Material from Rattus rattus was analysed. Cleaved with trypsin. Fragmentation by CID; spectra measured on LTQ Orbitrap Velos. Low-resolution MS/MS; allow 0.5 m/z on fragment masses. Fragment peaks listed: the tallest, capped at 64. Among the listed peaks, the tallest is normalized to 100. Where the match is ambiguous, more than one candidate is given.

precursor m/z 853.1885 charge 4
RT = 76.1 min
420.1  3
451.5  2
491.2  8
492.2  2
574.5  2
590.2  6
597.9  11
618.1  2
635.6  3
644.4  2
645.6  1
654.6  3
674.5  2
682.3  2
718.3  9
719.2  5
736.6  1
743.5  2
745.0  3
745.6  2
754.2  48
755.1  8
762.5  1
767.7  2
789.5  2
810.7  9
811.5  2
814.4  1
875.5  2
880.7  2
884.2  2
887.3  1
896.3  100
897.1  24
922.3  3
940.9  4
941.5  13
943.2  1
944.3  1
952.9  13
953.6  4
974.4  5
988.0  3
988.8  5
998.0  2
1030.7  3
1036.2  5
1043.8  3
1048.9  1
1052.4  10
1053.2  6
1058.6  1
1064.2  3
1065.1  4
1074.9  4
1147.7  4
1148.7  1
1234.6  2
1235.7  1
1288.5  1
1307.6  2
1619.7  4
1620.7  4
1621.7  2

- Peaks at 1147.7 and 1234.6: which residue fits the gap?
  Gap: 86.9 | Match: serine (S) | Residue mass: 87.0

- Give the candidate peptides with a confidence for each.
  [+42.0106]-M[+15.9949]DDAVGDLK[+304.2054]QALPC[+57.0215]VAESPAVHVEVLQR 0.99

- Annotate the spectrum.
  * 896.3 = y16(2+)
* 754.2 = b11(2+)
* 952.9 = y17(2+)
* 597.9 = y16(3+)
* 1052.4 = y19(2+)
* 810.7 = b12(2+)
* 718.3 = b10(2+) or y13(2+)
* 491.2 = b4
* 590.2 = b5
* 988.8 = b15(2+)
* 1036.2 = y26(3+)
* 1620.7 = b12 iso1
* 1147.7 = y10
* 1619.7 = b12
* 635.6 = y17(3+)
* 654.6 = b9(2+)
* 420.1 = b3
* 988.0 = y18(2+)
* 767.7 = y14(2+)
* 1234.6 = y11
* 492.2 = b4 iso1
* 1148.7 = y10 iso1
* 1235.7 = y11 iso1

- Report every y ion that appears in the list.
  y10, y11, y14, y16, y17, y18, y19 and y26.

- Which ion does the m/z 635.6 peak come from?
  At m/z 635.6 the ion is y17(3+), which denotes the last 17 residues (LPCVAESPAVHVEVLQR), charge 3+.

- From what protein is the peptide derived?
  Pachytene checkpoint protein 2 homolog (Trip13, Q5XHZ9, Rattus norvegicus), residues 1 to 28.